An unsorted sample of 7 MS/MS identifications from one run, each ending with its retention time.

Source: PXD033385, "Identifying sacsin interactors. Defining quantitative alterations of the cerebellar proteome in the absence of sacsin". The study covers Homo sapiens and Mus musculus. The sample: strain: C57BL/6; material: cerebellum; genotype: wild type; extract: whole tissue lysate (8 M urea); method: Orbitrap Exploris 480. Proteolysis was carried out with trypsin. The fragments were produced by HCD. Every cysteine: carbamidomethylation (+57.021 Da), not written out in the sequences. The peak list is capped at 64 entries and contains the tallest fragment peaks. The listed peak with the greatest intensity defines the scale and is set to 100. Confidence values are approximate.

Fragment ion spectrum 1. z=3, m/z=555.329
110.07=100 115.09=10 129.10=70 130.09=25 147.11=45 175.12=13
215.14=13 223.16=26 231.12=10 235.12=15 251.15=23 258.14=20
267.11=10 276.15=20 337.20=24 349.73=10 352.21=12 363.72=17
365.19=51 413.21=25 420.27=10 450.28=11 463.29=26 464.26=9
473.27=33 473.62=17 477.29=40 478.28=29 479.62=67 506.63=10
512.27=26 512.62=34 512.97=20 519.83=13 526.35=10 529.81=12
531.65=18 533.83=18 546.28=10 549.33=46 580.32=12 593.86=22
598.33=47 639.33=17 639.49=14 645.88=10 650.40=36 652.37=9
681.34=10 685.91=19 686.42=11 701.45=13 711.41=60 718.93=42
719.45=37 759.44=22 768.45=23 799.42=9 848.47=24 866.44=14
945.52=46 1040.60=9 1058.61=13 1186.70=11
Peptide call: AGVHIKLPHLGKHEK - 0.99
Identified fragments:
110.07=100[H immonium] 115.09=10[?] 129.10=70[y1-18] 130.09=25[y1-17] 147.11=45[y1] 175.12=13[?]
215.14=13[?] 223.16=26[internal-HI-28] 231.12=10[?] 235.12=15[internal-PH] 251.15=23[internal-HI] 258.14=20[y2-18]
267.11=10[internal-HE] 276.15=20[y2] 337.20=24[a4] 349.73=10[?] 352.21=12[?] 363.72=17[?]
365.19=51[b4] 413.21=25[y3] 420.27=10[?] 450.28=11[a5] 463.29=26[?] 464.26=9[y8-18(2+)]
473.27=33[y8(2+)] 473.62=17[?] 477.29=40[b9(2+)] 478.28=29[b5] 479.62=67[y12(3+)] 506.63=10[?]
512.27=26[?] 512.62=34[?] 512.97=20[?] 519.83=13[?] 526.35=10[?] 529.81=12[y9(2+)]
531.65=18[y14(3+)] 533.83=18[b10(2+)] 546.28=10[?] 549.33=46[p-18(3+)] 580.32=12[y5-18] 593.86=22[y10(2+)]
598.33=47[y5] 639.33=17[?] 639.49=14[?] 645.88=10[?] 650.40=36[y11(2+)] 652.37=9[?]
681.34=10[?] 685.91=19[b13-18(2+)] 686.42=11[?] 701.45=13[b7-18] 711.41=60[y6] 718.93=42[y12(2+)]
719.45=37[?] 759.44=22[b14(2+)] 768.45=23[?] 799.42=9[?] 848.47=24[y7] 866.44=14[?]
945.52=46[y8] 1040.60=9[y9-18] 1058.61=13[y9] 1186.70=11[y10]
Retention time: 21.8 min

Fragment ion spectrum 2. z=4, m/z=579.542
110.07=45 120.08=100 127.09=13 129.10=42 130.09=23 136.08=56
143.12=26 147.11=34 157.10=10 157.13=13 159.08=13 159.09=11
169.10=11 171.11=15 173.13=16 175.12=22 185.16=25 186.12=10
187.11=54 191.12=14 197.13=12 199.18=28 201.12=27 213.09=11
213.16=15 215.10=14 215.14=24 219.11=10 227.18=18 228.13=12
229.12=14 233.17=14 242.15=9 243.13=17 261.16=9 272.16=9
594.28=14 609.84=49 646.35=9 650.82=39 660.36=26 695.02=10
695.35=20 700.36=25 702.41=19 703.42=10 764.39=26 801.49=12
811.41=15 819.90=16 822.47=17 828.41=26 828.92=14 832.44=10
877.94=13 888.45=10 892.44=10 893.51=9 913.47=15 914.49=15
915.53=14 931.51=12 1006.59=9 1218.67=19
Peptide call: DVQFAVQQVLQEEHFDARR - 0.99
Identified fragments:
110.07=45[H immonium] 120.08=100[F immonium] 127.09=13[?] 129.10=42[?] 130.09=23[?] 136.08=56[?]
143.12=26[?] 147.11=34[?] 157.10=10[?] 157.13=13[?] 159.08=13[?] 159.09=11[?]
169.10=11[?] 171.11=15[?] 173.13=16[?] 175.12=22[y1] 185.16=25[?] 186.12=10[?]
187.11=54[a2] 191.12=14[?] 197.13=12[?] 199.18=28[?] 201.12=27[?] 213.09=11[?]
213.16=15[?] 215.10=14[b2] 215.14=24[?] 219.11=10[?] 227.18=18[?] 228.13=12[?]
229.12=14[?] 233.17=14[?] 242.15=9[?] 243.13=17[?] 261.16=9[?] 272.16=9[?]
594.28=14[y9(2+)] 609.84=49[?] 646.35=9[y5-18] 650.82=39[y10(2+)] 660.36=26[?] 695.02=10[?]
695.35=20[?] 700.36=25[y11(2+)] 702.41=19[?] 703.42=10[?] 764.39=26[y12(2+)] 801.49=12[?]
811.41=15[?] 819.90=16[y13-17(2+)] 822.47=17[?] 828.41=26[y13(2+)] 828.92=14[?] 832.44=10[?]
877.94=13[y14(2+)] 888.45=10[?] 892.44=10[?] 893.51=9[?] 913.47=15[y15(2+)] 914.49=15[?]
915.53=14[?] 931.51=12[?] 1006.59=9[?] 1218.67=19[?]
Retention time: 61.6 min

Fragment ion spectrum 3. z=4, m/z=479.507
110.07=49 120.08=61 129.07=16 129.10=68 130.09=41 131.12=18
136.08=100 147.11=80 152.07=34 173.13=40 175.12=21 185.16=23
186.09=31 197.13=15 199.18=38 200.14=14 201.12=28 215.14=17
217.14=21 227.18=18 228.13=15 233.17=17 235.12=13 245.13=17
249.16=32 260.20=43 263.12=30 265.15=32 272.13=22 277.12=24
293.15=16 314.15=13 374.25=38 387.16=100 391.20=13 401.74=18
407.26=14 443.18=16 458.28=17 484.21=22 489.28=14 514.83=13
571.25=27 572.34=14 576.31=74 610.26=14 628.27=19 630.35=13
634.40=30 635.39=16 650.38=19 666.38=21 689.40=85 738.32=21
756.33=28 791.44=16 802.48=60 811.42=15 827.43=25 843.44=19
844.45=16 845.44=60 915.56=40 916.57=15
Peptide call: RDDPSGQMLLLLSDARK - 0.99
Identified fragments:
110.07=49[?] 120.08=61[?] 129.07=16[?] 129.10=68[y1-18] 130.09=41[y1-17] 131.12=18[?]
136.08=100[?] 147.11=80[y1] 152.07=34[?] 173.13=40[?] 175.12=21[?] 185.16=23[?]
186.09=31[?] 197.13=15[?] 199.18=38[?] 200.14=14[?] 201.12=28[?] 215.14=17[?]
217.14=21[?] 227.18=18[?] 228.13=15[?] 233.17=17[?] 235.12=13[?] 245.13=17[?]
249.16=32[?] 260.20=43[?] 263.12=30[?] 265.15=32[?] 272.13=22[b2] 277.12=24[b5-18(2+)]
293.15=16[?] 314.15=13[?] 374.25=38[y3] 387.16=100[b3] 391.20=13[?] 401.74=18[y7(2+)]
407.26=14[?] 443.18=16[?] 458.28=17[y8(2+)] 484.21=22[b4] 489.28=14[y4] 514.83=13[y9(2+)]
571.25=27[b5] 572.34=14[?] 576.31=74[y5] 610.26=14[b6-18] 628.27=19[b6] 630.35=13[?]
634.40=30[?] 635.39=16[?] 650.38=19[?] 666.38=21[?] 689.40=85[y6] 738.32=21[b7-18]
756.33=28[b7] 791.44=16[?] 802.48=60[y7] 811.42=15[?] 827.43=25[?] 843.44=19[?]
844.45=16[?] 845.44=60[?] 915.56=40[y8] 916.57=15[?]
Retention time: 55.4 min

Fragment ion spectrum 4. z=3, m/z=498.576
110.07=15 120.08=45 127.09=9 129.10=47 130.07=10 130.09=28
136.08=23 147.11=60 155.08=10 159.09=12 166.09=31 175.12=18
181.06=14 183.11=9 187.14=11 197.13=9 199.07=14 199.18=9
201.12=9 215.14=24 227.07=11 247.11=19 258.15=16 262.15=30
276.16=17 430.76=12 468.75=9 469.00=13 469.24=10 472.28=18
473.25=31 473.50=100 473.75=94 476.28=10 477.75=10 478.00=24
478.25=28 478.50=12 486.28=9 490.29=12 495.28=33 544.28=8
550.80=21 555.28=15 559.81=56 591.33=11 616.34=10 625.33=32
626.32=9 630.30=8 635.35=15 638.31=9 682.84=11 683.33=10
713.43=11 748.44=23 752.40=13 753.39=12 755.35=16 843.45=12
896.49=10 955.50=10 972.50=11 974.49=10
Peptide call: EDMEERITTLEK - 0.99
Identified fragments:
110.07=15[?] 120.08=45[?] 127.09=9[?] 129.10=47[y1-18] 130.07=10[y2-17(2+)] 130.09=28[y1-17]
136.08=23[?] 147.11=60[y1] 155.08=10[?] 159.09=12[?] 166.09=31[?] 175.12=18[?]
181.06=14[?] 183.11=9[?] 187.14=11[?] 197.13=9[?] 199.07=14[?] 199.18=9[?]
201.12=9[?] 215.14=24[?] 227.07=11[b2-18] 247.11=19[?] 258.15=16[y2-18] 262.15=30[?]
276.16=17[y2] 430.76=12[y7(2+)] 468.75=9[?] 469.00=13[?] 469.24=10[?] 472.28=18[internal-RITT]
473.25=31[?] 473.50=100[?] 473.75=94[?] 476.28=10[?] 477.75=10[?] 478.00=24[?]
478.25=28[?] 478.50=12[?] 486.28=9[y8-18(2+)] 490.29=12[y4] 495.28=33[y8(2+)] 544.28=8[?]
550.80=21[y9-18(2+)] 555.28=15[?] 559.81=56[y9(2+)] 591.33=11[y5] 616.34=10[?] 625.33=32[y10(2+)]
626.32=9[?] 630.30=8[?] 635.35=15[?] 638.31=9[?] 682.84=11[y11(2+)] 683.33=10[?]
713.43=11[?] 748.44=23[?] 752.40=13[?] 753.39=12[?] 755.35=16[?] 843.45=12[?]
896.49=10[?] 955.50=10[?] 972.50=11[?] 974.49=10[?]
Retention time: 39.9 min

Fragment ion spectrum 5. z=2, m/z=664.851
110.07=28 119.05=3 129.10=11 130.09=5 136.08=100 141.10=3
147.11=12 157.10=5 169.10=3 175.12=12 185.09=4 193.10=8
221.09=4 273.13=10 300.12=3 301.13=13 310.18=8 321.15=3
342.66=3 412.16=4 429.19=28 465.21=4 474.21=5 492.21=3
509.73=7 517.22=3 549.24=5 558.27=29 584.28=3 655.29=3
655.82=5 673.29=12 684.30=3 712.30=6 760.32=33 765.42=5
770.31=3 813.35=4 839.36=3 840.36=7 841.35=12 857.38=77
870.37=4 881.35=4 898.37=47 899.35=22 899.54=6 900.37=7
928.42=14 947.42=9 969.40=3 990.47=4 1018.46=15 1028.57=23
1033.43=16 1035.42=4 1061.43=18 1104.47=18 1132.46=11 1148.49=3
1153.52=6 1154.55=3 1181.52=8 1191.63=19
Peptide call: HYEGAEQILIR - 0.99
Identified fragments:
110.07=28[H immonium] 119.05=3[?] 129.10=11[?] 130.09=5[?] 136.08=100[Y immonium] 141.10=3[?]
147.11=12[?] 157.10=5[?] 169.10=3[?] 175.12=12[y1] 185.09=4[?] 193.10=8[?]
221.09=4[?] 273.13=10[a2] 300.12=3[?] 301.13=13[b2] 310.18=8[?] 321.15=3[?]
342.66=3[?] 412.16=4[b3-18] 429.19=28[?] 465.21=4[?] 474.21=5[?] 492.21=3[?]
509.73=7[?] 517.22=3[?] 549.24=5[?] 558.27=29[?] 584.28=3[?] 655.29=3[?]
655.82=5[?] 673.29=12[?] 684.30=3[?] 712.30=6[?] 760.32=33[?] 765.42=5[?]
770.31=3[?] 813.35=4[?] 839.36=3[?] 840.36=7[?] 841.35=12[?] 857.38=77[?]
870.37=4[?] 881.35=4[?] 898.37=47[?] 899.35=22[?] 899.54=6[?] 900.37=7[?]
928.42=14[b8] 947.42=9[?] 969.40=3[?] 990.47=4[?] 1018.46=15[?] 1028.57=23[y9]
1033.43=16[?] 1035.42=4[?] 1061.43=18[?] 1104.47=18[?] 1132.46=11[?] 1148.49=3[?]
1153.52=6[?] 1154.55=3[?] 1181.52=8[?] 1191.63=19[y10]
Probably co-isolated: YRDNYEGYAPSDGYYR [z=3] - b4 549.24, y4 558.27, y5 673.29, b5 712.30, y6 760.32, b6 841.35, y7 857.38, b7 898.37, b8 1061.43, b9 1132.46
Retention time: 33.8 min

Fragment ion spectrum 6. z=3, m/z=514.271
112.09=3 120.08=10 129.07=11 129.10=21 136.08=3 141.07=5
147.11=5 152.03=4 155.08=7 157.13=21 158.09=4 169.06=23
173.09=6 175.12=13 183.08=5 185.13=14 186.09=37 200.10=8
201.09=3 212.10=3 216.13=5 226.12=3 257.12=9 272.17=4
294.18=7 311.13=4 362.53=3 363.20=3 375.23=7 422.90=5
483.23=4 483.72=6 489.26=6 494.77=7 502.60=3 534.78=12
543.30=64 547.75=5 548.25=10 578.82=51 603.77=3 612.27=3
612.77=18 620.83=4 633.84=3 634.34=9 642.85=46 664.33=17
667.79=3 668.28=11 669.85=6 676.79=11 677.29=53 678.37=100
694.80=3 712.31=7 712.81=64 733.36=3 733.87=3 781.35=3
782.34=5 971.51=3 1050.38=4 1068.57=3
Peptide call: GQAQAPPRVICTSR - 0.99
Identified fragments:
112.09=3[R-17 immonium] 120.08=10[?] 129.07=11[?] 129.10=21[?] 136.08=3[?] 141.07=5[?]
147.11=5[?] 152.03=4[?] 155.08=7[?] 157.13=21[?] 158.09=4[a2] 169.06=23[b2-17]
173.09=6[?] 175.12=13[y1] 183.08=5[?] 185.13=14[?] 186.09=37[b2] 200.10=8[internal-QA]
201.09=3[?] 212.10=3[?] 216.13=5[?] 226.12=3[?] 257.12=9[b3] 272.17=4[?]
294.18=7[?] 311.13=4[?] 362.53=3[?] 363.20=3[y3] 375.23=7[?] 422.90=5[?]
483.23=4[?] 483.72=6[?] 489.26=6[?] 494.77=7[y8(2+)] 502.60=3[?] 534.78=12[y9-17(2+)]
543.30=64[y9(2+)] 547.75=5[?] 548.25=10[?] 578.82=51[y10(2+)] 603.77=3[?] 612.27=3[?]
612.77=18[?] 620.83=4[?] 633.84=3[y11-18(2+)] 634.34=9[y11-17(2+)] 642.85=46[y11(2+)] 664.33=17[?]
667.79=3[?] 668.28=11[?] 669.85=6[y12-17(2+)] 676.79=11[?] 677.29=53[?] 678.37=100[y12(2+)]
694.80=3[?] 712.31=7[?] 712.81=64[?] 733.36=3[?] 733.87=3[y13-17(2+)] 781.35=3[?]
782.34=5[?] 971.51=3[y8-17] 1050.38=4[?] 1068.57=3[y9-17]
Retention time: 20.3 min

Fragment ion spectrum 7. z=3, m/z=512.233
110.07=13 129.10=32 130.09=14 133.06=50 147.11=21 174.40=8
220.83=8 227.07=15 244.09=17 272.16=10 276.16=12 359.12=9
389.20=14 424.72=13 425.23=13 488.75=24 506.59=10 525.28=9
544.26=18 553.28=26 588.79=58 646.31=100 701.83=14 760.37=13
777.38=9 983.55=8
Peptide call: DQDAEQAPEYRGR - 0.99
Identified fragments:
110.07=13[?] 129.10=32[?] 130.09=14[?] 133.06=50[?] 147.11=21[?] 174.40=8[?]
220.83=8[?] 227.07=15[b2-17] 244.09=17[b2] 272.16=10[?] 276.16=12[y4(2+)] 359.12=9[b3]
389.20=14[y6(2+)] 424.72=13[y7(2+)] 425.23=13[?] 488.75=24[y8(2+)] 506.59=10[?] 525.28=9[?]
544.26=18[y9-18(2+)] 553.28=26[y9(2+)] 588.79=58[y10(2+)] 646.31=100[y11(2+)] 701.83=14[y12-17(2+)] 760.37=13[y6-17]
777.38=9[?] 983.55=8[?]
Retention time: 16.2 min